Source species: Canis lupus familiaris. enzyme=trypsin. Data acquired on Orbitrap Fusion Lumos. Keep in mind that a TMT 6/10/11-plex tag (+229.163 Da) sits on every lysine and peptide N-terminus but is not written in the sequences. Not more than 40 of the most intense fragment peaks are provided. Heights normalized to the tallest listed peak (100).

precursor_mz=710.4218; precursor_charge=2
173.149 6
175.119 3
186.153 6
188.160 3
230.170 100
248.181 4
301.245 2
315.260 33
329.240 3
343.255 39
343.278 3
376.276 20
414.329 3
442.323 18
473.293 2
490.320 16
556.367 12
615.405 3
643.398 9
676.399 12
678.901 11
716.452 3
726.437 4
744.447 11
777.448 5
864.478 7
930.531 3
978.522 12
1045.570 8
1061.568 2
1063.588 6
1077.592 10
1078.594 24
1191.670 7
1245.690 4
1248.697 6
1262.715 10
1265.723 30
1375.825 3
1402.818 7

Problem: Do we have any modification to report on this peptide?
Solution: No, there is none to report.

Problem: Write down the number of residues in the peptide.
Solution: The peptide has 8 residues.

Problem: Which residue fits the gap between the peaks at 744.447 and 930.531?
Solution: A difference of 186.084 is observed; it matches tryptophan (W), residue mass 186.079.

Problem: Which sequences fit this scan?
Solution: IVNSTWNK 0.99

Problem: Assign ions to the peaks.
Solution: tag ion at 230.17, a1 at 315.26, b1 at 343.26, y1 at 376.28, a2 at 414.33, b2 at 442.32, y2-NH3 at 473.29, y2 at 490.32, b3 at 556.37, a4 at 615.41, b4 at 643.40, y3 at 676.40, a5 at 716.45, b5-H2O at 726.44, b5 at 744.45, y4 at 777.45, y5 at 864.48, b6 at 930.53, y6 at 978.52, y7 at 1077.59